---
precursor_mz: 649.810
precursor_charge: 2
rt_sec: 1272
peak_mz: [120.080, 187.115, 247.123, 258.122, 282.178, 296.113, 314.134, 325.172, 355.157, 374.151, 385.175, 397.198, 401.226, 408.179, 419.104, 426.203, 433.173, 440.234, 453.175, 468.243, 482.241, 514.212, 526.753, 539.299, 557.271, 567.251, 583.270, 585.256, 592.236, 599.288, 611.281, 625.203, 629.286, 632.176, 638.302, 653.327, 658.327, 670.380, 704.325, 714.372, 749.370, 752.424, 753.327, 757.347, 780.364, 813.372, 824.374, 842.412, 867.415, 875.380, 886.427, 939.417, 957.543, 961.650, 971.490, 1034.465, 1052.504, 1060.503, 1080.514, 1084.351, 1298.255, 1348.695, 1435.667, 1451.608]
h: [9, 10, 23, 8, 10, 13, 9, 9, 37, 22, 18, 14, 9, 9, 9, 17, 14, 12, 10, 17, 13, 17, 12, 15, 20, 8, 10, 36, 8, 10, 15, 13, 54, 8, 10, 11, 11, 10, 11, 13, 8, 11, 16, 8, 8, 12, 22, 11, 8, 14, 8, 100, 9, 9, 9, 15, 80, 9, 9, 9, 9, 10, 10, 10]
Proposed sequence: APSEAEPAADLID
Confidence: 98%
Modifications: none
Chemical formula: C55H87N13O23
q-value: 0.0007
Protein: Target of Myb1 membrane trafficking protein (TOM1, O60784)
Organism: Homo sapiens
Order taken from the database: A1-E4, A5-E6, P7-A8, I12-D13
Fragment matches:
939.417 b10+
1052.504 b11+
585.256 b6+
247.123 y2+
824.374 b9+
385.175 b4+
514.212 PSEAE internal
468.243 PAADL internal
753.327 b8+
611.281 PSEAEP internal
1034.465 b11-H2O+
714.372 y7+
599.288 y6-H2O+
314.134 PSE internal
567.251 b6-H2O+

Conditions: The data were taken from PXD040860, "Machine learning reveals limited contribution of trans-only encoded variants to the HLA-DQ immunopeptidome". Organism(s): Homo sapiens. Experimental condition: run type: fraction series; strain: IHW09031; material: HLA-homozygous B lymphoblastoid cells; medium: RPMI with 15% fetal bovine serum and sodium pyruvate; extract: HLA-DQ-bound peptides (SPVL3 antibody affinity eluate); fraction: RP-HPLC fraction 20. Which protease was used? None; the peptides were measured undigested. Mass spectrometer: TripleTOF 5600.